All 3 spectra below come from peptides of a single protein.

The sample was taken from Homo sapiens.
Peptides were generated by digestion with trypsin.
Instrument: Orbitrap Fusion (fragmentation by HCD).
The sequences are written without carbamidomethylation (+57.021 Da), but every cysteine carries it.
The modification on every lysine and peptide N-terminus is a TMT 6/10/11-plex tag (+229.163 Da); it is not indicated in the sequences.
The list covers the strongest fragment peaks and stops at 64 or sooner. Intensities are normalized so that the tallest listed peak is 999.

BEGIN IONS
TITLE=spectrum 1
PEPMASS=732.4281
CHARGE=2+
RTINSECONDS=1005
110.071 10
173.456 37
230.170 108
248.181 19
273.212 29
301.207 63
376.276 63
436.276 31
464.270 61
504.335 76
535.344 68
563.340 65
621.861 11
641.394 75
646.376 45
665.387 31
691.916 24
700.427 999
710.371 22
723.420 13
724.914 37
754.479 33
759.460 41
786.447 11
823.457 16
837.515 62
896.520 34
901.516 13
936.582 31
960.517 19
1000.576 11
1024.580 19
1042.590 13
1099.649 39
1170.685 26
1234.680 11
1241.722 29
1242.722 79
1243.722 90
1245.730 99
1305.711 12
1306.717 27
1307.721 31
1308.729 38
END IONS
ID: AYVM[Oxidation]LHQK [0.99]
Annotated peaks:
110.071 → immonium H
230.170 → cleaved tag
273.212 → a1
301.207 → b1
376.276 → y1
436.276 → a2
464.270 → b2
504.335 → y2
535.344 → a3
563.340 → b3
641.394 → y3
646.376 → b4-64
700.427 → precursor-64^2
710.371 → b4
723.420 → precursor-18^2
754.479 → y4
759.460 → b5-64
823.457 → b5
837.515 → y5-64
896.520 → b6-64
901.516 → y5
936.582 → y6-64
960.517 → b6
1000.576 → y6
1024.580 → b7-64
1099.649 → y7-64

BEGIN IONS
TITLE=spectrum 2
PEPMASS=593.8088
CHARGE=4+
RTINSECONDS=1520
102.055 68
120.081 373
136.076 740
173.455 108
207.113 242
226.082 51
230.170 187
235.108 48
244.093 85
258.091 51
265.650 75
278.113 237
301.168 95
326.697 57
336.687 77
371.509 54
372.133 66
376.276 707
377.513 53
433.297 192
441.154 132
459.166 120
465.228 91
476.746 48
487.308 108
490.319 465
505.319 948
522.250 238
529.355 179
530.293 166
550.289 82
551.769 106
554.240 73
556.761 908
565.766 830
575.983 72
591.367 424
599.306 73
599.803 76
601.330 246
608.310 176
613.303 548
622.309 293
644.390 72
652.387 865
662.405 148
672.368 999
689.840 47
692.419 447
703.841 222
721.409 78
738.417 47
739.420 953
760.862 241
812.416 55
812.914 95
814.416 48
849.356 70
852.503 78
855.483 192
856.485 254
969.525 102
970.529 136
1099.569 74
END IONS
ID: YHAAPCNSIYNISFEK [0.99]
Annotated peaks:
102.055 → immonium E
120.081 → immonium F
136.076 → immonium Y
207.113 → SF-28 internal
230.170 → cleaved tag
235.108 → SF internal
258.091 → PC internal
265.650 → b2^2
278.113 → YN internal
301.168 → b3^2
326.697 → y3^2
336.687 → b4^2
372.133 → PCN internal
376.276 → y1
459.166 → PCNS internal
465.228 → b6^2
487.308 → y2-18
505.319 → y2
522.250 → b7^2
530.293 → b2
556.761 → b8-18^2
565.766 → b8^2
601.330 → b3
613.303 → b9-18^2
622.309 → b9^2
652.387 → y3
672.368 → b4
703.841 → b10^2
721.409 → y4-18
739.420 → y4
760.862 → b11^2
852.503 → y5

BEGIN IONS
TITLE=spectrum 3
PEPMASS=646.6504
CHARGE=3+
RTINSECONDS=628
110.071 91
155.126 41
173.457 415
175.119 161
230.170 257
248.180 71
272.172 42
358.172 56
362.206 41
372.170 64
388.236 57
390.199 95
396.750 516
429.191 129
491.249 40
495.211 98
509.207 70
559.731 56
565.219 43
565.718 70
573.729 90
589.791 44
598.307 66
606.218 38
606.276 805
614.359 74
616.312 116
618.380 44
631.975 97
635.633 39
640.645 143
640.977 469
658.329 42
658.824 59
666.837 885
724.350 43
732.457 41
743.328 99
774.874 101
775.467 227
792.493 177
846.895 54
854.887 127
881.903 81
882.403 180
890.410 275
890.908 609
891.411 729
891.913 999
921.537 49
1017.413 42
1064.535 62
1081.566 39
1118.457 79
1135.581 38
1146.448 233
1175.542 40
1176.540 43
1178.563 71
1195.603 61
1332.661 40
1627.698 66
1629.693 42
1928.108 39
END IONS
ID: CTDHNCEPYKR [0.99]
Annotated peaks:
110.071 → immonium H
175.119 → y1
230.170 → cleaved tag
362.206 → a1
372.170 → b4^2
388.236 → y4-17^2
390.199 → b1
396.750 → y4^2
429.191 → b5^2
491.249 → b2
509.207 → b6^2
565.219 → b7-17^2
573.729 → b7^2
589.791 → y7-17^2
598.307 → y7^2
606.276 → b3
618.380 → PYK internal
640.645 → precursor-18^3
640.977 → precursor-17^3
658.329 → y8-17^2
658.824 → y8-17^2+i
666.837 → y8^2
724.350 → y9^2
743.328 → b4
774.874 → y10^2
775.467 → y4-17
792.493 → y4
921.537 → y5
1017.413 → b6
1064.535 → y6-17
1081.566 → y6
1118.457 → a7
1146.448 → b7
1195.603 → y7
1332.661 → y8

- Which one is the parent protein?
  Zona pellucida-binding protein 1 (ZPBP, Q9BS86).

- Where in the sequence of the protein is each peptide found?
  AYVMLHQK (72-79), YHAAPCNSIYNISFEK (177-192), CTDHNCEPYKR (248-258).

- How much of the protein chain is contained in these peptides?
  Coverage = 35/351 residues = 10%.